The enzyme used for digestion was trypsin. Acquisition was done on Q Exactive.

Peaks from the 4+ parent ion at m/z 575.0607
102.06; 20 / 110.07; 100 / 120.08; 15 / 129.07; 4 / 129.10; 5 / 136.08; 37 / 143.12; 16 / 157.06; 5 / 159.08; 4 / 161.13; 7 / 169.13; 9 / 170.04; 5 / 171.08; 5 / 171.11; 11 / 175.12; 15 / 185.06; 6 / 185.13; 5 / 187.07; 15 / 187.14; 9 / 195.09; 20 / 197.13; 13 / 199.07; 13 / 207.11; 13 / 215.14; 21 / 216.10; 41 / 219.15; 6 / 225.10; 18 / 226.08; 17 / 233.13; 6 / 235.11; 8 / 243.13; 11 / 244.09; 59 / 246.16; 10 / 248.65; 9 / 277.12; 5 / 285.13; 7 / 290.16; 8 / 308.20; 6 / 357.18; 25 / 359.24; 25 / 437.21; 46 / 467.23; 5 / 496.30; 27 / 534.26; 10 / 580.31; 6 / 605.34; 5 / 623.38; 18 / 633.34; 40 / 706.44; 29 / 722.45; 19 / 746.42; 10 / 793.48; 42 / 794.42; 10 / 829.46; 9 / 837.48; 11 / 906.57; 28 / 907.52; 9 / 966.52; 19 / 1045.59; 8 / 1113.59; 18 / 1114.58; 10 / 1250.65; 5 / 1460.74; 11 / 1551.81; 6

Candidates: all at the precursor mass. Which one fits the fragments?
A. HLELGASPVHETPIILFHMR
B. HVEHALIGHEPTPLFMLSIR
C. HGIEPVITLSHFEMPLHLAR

C, HGIEPVITLSHFEMPLHLAR.

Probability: 99%
Assigned peaks: 175.12 -> y1 | 246.16 -> y2 | 359.24 -> y3 | 496.30 -> y4 | 248.65 -> y4++ | 706.44 -> y6 | 837.48 -> y7 | 966.52 -> y8 | 1113.59 -> y9 | 1250.65 -> y10 | 1551.81 -> y13 | 195.09 -> b2 | 437.21 -> b4 | 534.26 -> b5 | 633.34 -> b6 | 746.42 -> b7 | 1460.74 -> b13 | 290.16 -> b3-H2O | 829.46 -> b8-H2O | 605.34 -> a6 | 143.12 -> int(GI-CO) | 169.13 -> int(PV-CO) | 171.11 -> int(GI) | 185.13 -> int(LA) | 187.14 -> int(IT-CO) | 197.13 -> int(PV) | 215.14 -> int(IT) | 225.10 -> int(SH) | 243.13 -> int(IE) | 277.12 -> int(FE) | 285.13 -> int(HF) | 102.06 -> imm. E | 110.07 -> imm. H | 120.08 -> imm. F